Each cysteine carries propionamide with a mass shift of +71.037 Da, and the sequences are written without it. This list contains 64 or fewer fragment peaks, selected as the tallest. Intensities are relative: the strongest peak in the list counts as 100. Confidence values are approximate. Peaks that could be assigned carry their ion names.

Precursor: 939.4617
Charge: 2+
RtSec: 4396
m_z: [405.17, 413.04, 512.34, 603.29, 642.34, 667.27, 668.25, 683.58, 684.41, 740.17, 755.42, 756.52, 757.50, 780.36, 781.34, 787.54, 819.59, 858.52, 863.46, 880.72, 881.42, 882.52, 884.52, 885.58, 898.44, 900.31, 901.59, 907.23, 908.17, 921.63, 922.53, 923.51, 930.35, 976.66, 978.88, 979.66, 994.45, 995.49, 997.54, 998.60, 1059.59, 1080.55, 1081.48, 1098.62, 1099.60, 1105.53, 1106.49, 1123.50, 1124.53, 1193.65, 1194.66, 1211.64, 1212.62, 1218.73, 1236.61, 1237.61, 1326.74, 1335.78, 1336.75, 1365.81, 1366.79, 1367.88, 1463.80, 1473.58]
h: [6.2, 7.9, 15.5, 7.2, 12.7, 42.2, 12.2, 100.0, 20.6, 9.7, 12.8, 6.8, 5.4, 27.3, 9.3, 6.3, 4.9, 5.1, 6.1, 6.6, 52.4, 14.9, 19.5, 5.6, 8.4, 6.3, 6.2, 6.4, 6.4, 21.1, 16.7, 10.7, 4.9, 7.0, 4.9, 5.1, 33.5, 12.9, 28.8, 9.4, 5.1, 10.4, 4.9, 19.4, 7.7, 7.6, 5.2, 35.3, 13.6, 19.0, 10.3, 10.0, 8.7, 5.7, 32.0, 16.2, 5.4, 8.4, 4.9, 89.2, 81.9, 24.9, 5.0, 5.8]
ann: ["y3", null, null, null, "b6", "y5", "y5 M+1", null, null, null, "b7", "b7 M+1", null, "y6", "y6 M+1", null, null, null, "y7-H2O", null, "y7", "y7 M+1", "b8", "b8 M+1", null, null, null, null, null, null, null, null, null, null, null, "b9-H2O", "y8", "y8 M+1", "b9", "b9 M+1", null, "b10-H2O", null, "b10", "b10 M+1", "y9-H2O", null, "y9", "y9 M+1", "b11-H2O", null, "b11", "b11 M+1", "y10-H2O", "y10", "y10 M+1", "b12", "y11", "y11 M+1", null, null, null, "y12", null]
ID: GEVEQVLELTLDM(+15.99)TER, probability 0.99
Mods: oxidation on M13
Formula: C78H132N20O31S
Calculated mass: 1876.9088 Da
Mass error: +0.0 ppm
Explained intensity: 51%
Bond coverage: 10 of 15
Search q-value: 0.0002
Observed mass: 1876.909 Da

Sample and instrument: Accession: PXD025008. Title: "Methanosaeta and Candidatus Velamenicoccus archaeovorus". Protease: trypsin. How were the spectra acquired? On LTQ Orbitrap Velos, using CID. Fragment tolerance: 0.5 m/z.